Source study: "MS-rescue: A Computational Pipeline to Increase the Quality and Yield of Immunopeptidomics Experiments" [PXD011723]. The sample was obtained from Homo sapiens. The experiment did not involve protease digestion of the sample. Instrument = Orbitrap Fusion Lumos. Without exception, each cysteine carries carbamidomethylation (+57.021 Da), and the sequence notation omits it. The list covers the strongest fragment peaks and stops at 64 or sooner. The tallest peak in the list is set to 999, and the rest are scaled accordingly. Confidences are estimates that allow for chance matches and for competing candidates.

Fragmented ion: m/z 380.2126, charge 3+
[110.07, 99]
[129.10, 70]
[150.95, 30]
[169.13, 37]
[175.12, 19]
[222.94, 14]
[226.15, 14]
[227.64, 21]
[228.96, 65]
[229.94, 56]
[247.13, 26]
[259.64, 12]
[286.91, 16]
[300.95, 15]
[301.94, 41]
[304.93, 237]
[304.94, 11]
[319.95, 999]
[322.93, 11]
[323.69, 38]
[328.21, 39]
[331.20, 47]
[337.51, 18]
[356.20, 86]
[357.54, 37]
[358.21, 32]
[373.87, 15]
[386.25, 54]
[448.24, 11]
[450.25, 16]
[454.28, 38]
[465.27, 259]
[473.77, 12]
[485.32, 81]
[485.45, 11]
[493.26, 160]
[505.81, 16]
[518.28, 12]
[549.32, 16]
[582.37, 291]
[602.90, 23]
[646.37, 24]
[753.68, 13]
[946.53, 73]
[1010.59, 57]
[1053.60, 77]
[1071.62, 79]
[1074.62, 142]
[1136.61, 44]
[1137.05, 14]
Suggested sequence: RQAHPVM[Oxidation]RK
Posterior probability: 0.90
Alternative assignments: none close
PTMs: oxidation on M7
Elemental formula: C47H83N19O12S
Theoretical neutral mass: 1137.6189 Da
Precursor error: -2.6 ppm
Share of listed intensity explained: 35%
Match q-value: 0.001
Source protein: RRP12-like protein (RRP12, Q5JTH9)
Location: 503-511
Measured neutral mass: 1137.616 Da
Stretches of unproven order: R1-A3, M7-K9
Explained peaks: 110.07 -> imm(H) | 129.10 -> y1-H2O | 247.13 -> b4++ | 323.69 -> y5++ | 328.21 -> a3 | 356.20 -> b3 | 386.25 -> y3-CH4SO | 450.25 -> y3 | 465.27 -> a4 | 485.32 -> y4-CH4SO | 493.26 -> b4 | 549.32 -> y4 | 582.37 -> y5-CH4SO | 646.37 -> y5